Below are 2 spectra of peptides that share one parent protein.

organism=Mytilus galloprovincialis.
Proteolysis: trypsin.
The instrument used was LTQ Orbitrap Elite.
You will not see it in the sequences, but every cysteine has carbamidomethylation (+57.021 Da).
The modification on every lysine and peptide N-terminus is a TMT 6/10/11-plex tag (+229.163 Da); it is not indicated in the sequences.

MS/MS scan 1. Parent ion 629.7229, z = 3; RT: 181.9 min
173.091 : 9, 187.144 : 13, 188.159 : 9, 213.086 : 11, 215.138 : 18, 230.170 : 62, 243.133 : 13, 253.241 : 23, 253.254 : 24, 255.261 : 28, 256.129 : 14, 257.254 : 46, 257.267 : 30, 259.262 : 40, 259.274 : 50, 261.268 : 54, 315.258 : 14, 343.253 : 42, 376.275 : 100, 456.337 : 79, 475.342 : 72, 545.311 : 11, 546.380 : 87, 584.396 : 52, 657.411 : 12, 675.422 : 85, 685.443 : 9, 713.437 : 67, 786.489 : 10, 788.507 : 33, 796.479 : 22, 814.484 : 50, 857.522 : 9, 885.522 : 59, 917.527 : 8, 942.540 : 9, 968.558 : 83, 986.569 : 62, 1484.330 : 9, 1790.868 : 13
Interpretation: LIQETATIIEAVK (99%)
Ions assigned:
- 173.091: internal TA
- 187.144: internal TI-CO
- 215.138: internal TI
- 230.170: cleaved tag
- 243.133: internal IE
- 315.258: a1
- 343.253: b1
- 376.275: y1
- 456.337: b2
- 475.342: y2
- 546.380: y3
- 584.396: b3
- 657.411: y4-H2O
- 675.422: y4
- 685.443: a4
- 713.437: b4
- 786.489: a5
- 788.507: y5
- 796.479: b5-H2O
- 814.484: b5
- 857.522: a6
- 885.522: b6
- 968.558: b7-H2O
- 986.569: b7

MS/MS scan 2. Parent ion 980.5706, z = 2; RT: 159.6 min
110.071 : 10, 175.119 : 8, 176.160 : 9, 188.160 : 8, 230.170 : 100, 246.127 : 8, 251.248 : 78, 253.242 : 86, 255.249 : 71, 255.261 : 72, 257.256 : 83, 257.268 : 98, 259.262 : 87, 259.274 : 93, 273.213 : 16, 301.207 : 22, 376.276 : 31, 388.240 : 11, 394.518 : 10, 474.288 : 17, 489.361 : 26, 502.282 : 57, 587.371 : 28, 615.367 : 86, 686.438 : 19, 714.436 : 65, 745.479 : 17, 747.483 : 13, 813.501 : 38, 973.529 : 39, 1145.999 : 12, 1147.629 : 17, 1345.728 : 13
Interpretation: ASNLVVCIEQQLK (99%)
Ions assigned:
- 230.170: cleaved tag
- 273.213: a1
- 301.207: b1
- 376.276: y1
- 388.240: b2
- 474.288: a3
- 489.361: y2
- 502.282: b3
- 587.371: a4
- 615.367: b4
- 686.438: a5
- 714.436: b5
- 745.479: y4
- 813.501: b6
- 973.529: b7
- 1147.629: y7

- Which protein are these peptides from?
  Ig-like domain-containing protein (MGAL_10B071554, A0A8B6EEH3).